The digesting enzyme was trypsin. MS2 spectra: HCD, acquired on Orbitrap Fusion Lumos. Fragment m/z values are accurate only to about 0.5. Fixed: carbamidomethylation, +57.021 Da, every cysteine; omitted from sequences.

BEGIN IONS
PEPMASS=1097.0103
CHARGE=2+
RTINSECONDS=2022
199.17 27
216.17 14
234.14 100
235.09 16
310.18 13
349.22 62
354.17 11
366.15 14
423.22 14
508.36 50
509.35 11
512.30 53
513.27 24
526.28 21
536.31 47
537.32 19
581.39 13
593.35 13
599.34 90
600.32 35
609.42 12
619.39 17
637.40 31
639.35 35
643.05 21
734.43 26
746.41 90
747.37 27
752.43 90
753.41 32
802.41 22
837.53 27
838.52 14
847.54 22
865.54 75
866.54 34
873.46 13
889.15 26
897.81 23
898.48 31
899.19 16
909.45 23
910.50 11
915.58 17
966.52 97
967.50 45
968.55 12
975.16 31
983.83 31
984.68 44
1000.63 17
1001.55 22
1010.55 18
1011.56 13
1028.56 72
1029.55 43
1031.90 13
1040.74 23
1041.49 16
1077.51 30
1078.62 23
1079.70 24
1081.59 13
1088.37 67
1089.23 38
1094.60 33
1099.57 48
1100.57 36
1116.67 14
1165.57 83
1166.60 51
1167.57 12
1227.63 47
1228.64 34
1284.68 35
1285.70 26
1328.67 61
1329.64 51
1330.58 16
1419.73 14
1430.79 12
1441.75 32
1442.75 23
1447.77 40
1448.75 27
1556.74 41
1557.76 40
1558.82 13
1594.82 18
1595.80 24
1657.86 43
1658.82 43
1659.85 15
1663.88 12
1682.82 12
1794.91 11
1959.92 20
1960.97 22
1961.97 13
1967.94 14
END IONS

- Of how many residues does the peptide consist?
  Peptide length = 19 residues.

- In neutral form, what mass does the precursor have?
  Neutral mass = 2 × (m/z − 1.00728) = 2192.006 Da.

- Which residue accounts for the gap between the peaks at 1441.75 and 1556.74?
  Difference 114.99, in line with aspartate (D) (residue mass 115.03).

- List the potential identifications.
  IIGDHTDLYAQGYFSYDSK
Match confidence: high, 99%

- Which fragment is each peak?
  199.17 → a2
216.17 → y2-H2O
234.14 → y2
349.22 → y3
508.36 → a5
512.30 → y4
513.27 → y4 isotope
536.31 → b5
537.32 → b5 isotope
581.39 → y5-H2O
599.34 → y5
600.32 → y5 isotope
609.42 → a6
619.39 → b6-H2O
637.40 → b6
643.05 → b12++
734.43 → b7-H2O
746.41 → y6
747.37 → y6 isotope
752.43 → b7
753.41 → b7 isotope
837.53 → a8
847.54 → b8-H2O
865.54 → b8
866.54 → b8 isotope
889.15 → y15-H2O++
909.45 → y7
910.50 → y7 isotope
966.52 → y8
967.50 → y8 isotope
1010.55 → b9-H2O
1011.56 → b9-H2O isotope
1028.56 → b9
1029.55 → b9 isotope
1040.74 → y18++
1081.59 → b10-H2O
1088.37 → parent-H2O++
1094.60 → y9
1099.57 → b10
1100.57 → b10 isotope
1165.57 → y10
1166.60 → y10 isotope
1227.63 → b11
1228.64 → b11 isotope
1284.68 → b12
1285.70 → b12 isotope
1328.67 → y11
1329.64 → y11 isotope
1419.73 → a13
1430.79 → b13-NH3
1441.75 → y12
1442.75 → y12 isotope
1447.77 → b13
1448.75 → b13 isotope
1556.74 → y13
1557.76 → y13 isotope
1594.82 → b14
1657.86 → y14
1658.82 → y14 isotope
1663.88 → b15-H2O
1794.91 → y15
1959.92 → b17
1960.97 → b17 isotope

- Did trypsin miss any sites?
  Missed sites: 0.